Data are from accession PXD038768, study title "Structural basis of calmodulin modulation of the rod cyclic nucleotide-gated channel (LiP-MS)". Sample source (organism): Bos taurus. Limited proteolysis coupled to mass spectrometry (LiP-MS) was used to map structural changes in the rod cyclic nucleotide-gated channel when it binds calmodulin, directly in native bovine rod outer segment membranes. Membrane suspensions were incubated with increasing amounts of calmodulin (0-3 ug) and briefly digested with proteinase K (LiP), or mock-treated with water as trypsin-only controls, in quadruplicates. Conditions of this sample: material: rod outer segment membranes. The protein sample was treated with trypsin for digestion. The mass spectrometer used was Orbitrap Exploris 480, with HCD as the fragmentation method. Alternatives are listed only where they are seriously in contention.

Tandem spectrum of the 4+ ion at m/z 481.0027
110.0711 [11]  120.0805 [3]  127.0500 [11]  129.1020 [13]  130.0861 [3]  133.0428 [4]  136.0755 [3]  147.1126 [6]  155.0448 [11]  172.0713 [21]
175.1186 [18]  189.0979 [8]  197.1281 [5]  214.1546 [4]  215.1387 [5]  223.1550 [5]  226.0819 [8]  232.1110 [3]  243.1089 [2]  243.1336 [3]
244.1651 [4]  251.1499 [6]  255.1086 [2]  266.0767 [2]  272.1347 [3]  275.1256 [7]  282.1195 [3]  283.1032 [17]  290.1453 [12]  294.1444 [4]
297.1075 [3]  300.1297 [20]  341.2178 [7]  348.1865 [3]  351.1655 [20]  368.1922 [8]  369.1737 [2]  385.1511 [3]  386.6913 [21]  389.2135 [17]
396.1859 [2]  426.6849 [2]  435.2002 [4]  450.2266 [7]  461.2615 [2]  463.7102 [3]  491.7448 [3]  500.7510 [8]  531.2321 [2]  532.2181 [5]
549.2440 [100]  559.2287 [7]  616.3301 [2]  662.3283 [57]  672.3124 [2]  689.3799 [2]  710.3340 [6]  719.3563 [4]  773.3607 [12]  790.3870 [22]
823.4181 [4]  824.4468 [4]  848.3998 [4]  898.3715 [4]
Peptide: GPHRPAPGETPPEEKPPK, probability 0.99
Modifications: none | Monoisotopic mass: 1919.9854 Da | Intensity explained: 22% | Cleavages seen: 8 of 17 | Cleavage: one end was not made by the enzyme | Residues the ladder does not order: G1-A6, P7-E9, P12-E13, E14-K15
Peak annotations:
110.0711 [11][immonium H]  120.0805 [3][unassigned]  127.0500 [11][unassigned]  129.1020 [13][y1-H2O+]  130.0861 [3][y1-NH3+]  133.0428 [4][unassigned]  136.0755 [3][unassigned]  147.1126 [6][y1+]  155.0448 [11][unassigned]  172.0713 [21][unassigned]
175.1186 [18][unassigned]  189.0979 [8][unassigned]  197.1281 [5][unassigned]  214.1546 [4][unassigned]  215.1387 [5][unassigned]  223.1550 [5][unassigned]  226.0819 [8][unassigned]  232.1110 [3][unassigned]  243.1089 [2][unassigned]  243.1336 [3][unassigned]
244.1651 [4][y2+]  251.1499 [6][unassigned]  255.1086 [2][unassigned]  266.0767 [2][unassigned]  272.1347 [3][unassigned]  275.1256 [7][unassigned]  282.1195 [3][unassigned]  283.1032 [17][unassigned]  290.1453 [12][unassigned]  294.1444 [4][unassigned]
297.1075 [3][unassigned]  300.1297 [20][unassigned]  341.2178 [7][y3+]  348.1865 [3][b7-H2O++]  351.1655 [20][unassigned]  368.1922 [8][unassigned]  369.1737 [2][unassigned]  385.1511 [3][unassigned]  386.6913 [21][unassigned]  389.2135 [17][unassigned]
396.1859 [2][unassigned]  426.6849 [2][unassigned]  435.2002 [4][unassigned]  450.2266 [7][b9++]  461.2615 [2][unassigned]  463.7102 [3][unassigned]  491.7448 [3][b10-H2O++]  500.7510 [8][b10++]  531.2321 [2][unassigned]  532.2181 [5][unassigned]
549.2440 [100][unassigned]  559.2287 [7][unassigned]  616.3301 [2][b6+]  662.3283 [57][b13++]  672.3124 [2][unassigned]  689.3799 [2][unassigned]  710.3340 [6][unassigned]  719.3563 [4][unassigned]  773.3607 [12][unassigned]  790.3870 [22][unassigned]
823.4181 [4][unassigned]  824.4468 [4][y7+]  848.3998 [4][unassigned]  898.3715 [4][unassigned]